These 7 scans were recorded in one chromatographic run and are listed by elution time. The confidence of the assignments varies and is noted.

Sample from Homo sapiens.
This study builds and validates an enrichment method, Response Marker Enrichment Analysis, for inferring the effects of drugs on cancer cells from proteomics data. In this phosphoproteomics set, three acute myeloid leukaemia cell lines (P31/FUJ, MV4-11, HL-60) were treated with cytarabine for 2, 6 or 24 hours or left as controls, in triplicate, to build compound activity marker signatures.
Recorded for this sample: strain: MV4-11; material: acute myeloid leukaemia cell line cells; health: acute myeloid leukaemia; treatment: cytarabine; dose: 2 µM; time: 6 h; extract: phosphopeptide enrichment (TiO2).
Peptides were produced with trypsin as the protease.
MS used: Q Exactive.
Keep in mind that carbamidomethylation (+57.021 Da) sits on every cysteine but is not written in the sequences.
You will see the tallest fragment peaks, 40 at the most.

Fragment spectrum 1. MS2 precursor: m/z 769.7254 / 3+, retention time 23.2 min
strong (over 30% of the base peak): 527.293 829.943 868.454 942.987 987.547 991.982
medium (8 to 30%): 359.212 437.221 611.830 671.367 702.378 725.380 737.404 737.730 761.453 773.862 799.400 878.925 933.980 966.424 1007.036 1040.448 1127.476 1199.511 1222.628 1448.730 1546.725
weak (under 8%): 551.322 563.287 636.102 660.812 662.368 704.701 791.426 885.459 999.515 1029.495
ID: VPKPEPIPEPKEPS[Phospho]PEKNSK - good, 85%
Intensity explained: 66% | Order not fixed by the main ion series: V1-K3, P4-E5, P6-I7, P8-E9, P10-E12, P13-S14, P15-K20
Ion assignments:
- y17-H3PO4++, 942.987
- y15-H3PO4++, 829.943
- y17++, 991.982
- y8-H3PO4, 868.454
- b9, 987.547
- y13-H3PO4, 1448.730
- y13, 1546.725
- y6, 702.378
- y18-H3PO4++, 1007.036
- y8, 966.424
- b7, 761.453
- y11-H3PO4++, 611.830
- y13++, 773.862
- y15++, 878.925
- y11-H3PO4, 1222.628
- b12++, 671.367
- b12-H2O++, 662.368
- y11++, 660.812
- b5, 551.322

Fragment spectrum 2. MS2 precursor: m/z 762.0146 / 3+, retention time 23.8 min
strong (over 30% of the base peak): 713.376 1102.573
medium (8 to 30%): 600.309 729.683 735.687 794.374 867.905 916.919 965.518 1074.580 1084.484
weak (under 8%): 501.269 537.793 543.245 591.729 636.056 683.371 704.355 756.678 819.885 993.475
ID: GNLELRPGGAHPGTCS[Phospho]PSRPGS - tentative, 55%; or GNLELRPGGAHPGT[Phospho]CSPSRPGS - speculative, 5%
Ion assignments for the leading candidate:
- b11, 1102.573
- b10, 965.518
- y6, 600.309
- a11, 1074.580
- y11-H3PO4, 1084.484
- y11++, 591.729
- b6, 683.371

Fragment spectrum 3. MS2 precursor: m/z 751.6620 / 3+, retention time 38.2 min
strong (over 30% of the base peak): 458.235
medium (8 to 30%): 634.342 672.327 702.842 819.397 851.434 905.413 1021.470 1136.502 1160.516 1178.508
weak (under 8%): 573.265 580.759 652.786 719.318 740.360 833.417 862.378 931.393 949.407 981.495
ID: KPS[Phospho]VPDSASPADDSFVDPGER - tentative, 55%; or KPSVPDS[Phospho]ASPADDSFVDPGER - speculative, 30%; or KPSVPDSAS[Phospho]PADDSFVDPGER - speculative, 10%
Ion assignments for the leading candidate:
- y4, 458.235
- y6, 672.327
- y7, 819.397
- b9-H3PO4, 851.434
- y10, 1136.502
- y9, 1021.470
- b8, 862.378
- b9-H2O, 931.393
- y5, 573.265
- b9, 949.407
- y12++, 652.786

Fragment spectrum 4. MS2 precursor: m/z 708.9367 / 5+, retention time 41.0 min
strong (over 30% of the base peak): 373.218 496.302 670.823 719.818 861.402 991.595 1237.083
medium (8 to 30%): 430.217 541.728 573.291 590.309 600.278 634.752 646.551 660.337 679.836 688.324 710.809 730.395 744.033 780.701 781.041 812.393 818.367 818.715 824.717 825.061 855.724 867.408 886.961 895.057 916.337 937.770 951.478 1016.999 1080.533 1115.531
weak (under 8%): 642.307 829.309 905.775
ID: GGNVFAALIQDQS[Phospho]EEEEEEEKHPPKPAKPEK - tentative, 60%
Ion assignments:
- y9++, 496.302
- y9, 991.595
- y16++, 951.478
- y15++, 886.961
- b7-NH3, 600.278
- y23+++, 937.770
- b8, 730.395
- y18++, 1080.533

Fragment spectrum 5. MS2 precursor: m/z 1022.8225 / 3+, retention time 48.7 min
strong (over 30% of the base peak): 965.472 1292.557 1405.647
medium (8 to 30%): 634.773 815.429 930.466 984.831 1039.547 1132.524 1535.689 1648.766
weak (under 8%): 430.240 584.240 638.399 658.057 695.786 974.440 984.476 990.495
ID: KTS[Phospho]EDQAAILPGKLELCSDDQGSLSPAR - tentative, 55%; or KT[Phospho]SEDQAAILPGKLELCSDDQGSLSPAR - speculative, 35%
Ion assignments for the leading candidate:
- y18++, 965.472
- y12, 1292.557
- y13, 1405.647
- y11, 1132.524
- y9, 930.466
- b10-H3PO4, 1039.547
- y4, 430.240

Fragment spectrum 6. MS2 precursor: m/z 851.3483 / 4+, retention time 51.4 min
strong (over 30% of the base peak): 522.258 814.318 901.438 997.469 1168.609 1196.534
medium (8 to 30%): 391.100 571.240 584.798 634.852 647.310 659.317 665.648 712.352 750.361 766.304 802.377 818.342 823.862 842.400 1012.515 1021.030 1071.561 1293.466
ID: CDDS[Phospho]PRTPSNTPSAEADWS[Phospho]PGLELHPDYK - tentative, 50%; or CDDSPRT[Phospho]PSNTPSAEADWS[Phospho]PGLELHPDYK - speculative, 25%
Ion assignments for the leading candidate:
- y18-H3PO4++, 997.469
- y4, 522.258
- y10, 1168.609
- b7-H3PO4, 814.318
- y7, 901.438
- b11-H2O, 1293.466
- y9, 1071.561
- y12-H3PO4++, 712.352
- y5, 659.317
- y10++, 584.798
- PSAEAD internal, 571.240

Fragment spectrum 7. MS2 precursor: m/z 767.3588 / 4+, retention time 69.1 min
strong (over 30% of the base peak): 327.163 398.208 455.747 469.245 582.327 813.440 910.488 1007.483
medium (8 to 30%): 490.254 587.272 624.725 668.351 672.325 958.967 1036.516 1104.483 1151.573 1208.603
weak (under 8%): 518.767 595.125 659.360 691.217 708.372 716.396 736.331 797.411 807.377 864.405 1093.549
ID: [Acetyl]-AAAAAALSGAGTPPAGGGAGGGGAGGGGS[Phospho]PPGGWAVAR - fair, 75%; or [Acetyl]-AAAAAALSGAGT[Phospho]PPAGGGAGGGGAGGGGSPPGGWAVAR - speculative, 10%
Ion assignments for the leading candidate:
- y26-H3PO4++, 1007.483
- y8, 813.440
- b6, 469.245
- b5, 398.208
- y9++, 455.747
- y9, 910.488
- b4, 327.163
- b7, 582.327
- y25-H3PO4++, 958.967
- y12-H2O++, 587.272
- y10-H3PO4++, 490.254
- y11-H3PO4, 1036.516
- y12-H3PO4, 1093.549
- b10, 797.411
- y7, 716.396
- b9-H2O, 708.372
- y6, 659.360
- y11-H3PO4++, 518.767